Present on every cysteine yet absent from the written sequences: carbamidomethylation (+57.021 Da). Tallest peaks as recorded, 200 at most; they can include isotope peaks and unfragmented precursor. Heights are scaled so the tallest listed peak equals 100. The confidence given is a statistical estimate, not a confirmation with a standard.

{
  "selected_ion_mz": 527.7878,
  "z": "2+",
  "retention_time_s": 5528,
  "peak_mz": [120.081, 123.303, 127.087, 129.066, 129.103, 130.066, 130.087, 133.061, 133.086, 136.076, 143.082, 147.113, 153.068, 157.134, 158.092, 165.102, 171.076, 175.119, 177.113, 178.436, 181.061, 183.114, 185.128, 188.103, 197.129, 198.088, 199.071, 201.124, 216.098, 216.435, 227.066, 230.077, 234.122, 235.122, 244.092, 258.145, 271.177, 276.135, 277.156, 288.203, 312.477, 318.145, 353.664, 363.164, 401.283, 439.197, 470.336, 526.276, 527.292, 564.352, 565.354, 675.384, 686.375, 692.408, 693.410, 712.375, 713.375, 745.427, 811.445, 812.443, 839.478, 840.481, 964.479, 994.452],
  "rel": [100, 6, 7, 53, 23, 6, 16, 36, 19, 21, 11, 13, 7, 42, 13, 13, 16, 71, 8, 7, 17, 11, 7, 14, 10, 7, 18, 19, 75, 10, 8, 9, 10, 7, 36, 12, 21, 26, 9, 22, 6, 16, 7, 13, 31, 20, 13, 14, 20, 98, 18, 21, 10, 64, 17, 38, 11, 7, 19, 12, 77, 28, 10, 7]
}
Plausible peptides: {"TNFQYILR": "confident"}
Elemental formula: C49H75N13O13
Calculated monoisotopic mass: 1053.5607 Da
Precursor mass error: +0.3 ppm
Intensity explained: 56%
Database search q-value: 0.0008
Protein: Ribosomal 40S subunit protein S18B (RPS18, A0A229YCQ7)
Protein positions: 9-16
Order not shown by the fragments: T1-N2
Ion assignments: 120.081 immonium F | 136.076 immonium Y | 158.092 y1-NH3+ | 175.119 y1+ | 188.103 a2+ | 198.088 b2-H2O+ | 199.071 b2-NH3+ | 216.098 b2+ | 271.177 y2-NH3+ | 276.135 internal-FQ | 277.156 internal-YI | 288.203 y2+ | 363.164 b3+ | 401.283 y3+ | 439.197 internal-FQY | 564.352 y4+ | 565.354 y4+ isotope | 675.384 y5-NH3+ | 692.408 y5+ | 693.410 y5+ isotope | 839.478 y6+ | 840.481 y6+ isotope

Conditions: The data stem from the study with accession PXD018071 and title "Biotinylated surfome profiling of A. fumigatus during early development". Sample species: Aspergillus fumigatus CEA10. Conditions of this sample: strain: CEA10; extract: SDS buffer extract. Proteins were subjected to digestion with trypsin. Recorded on Q Exactive HF.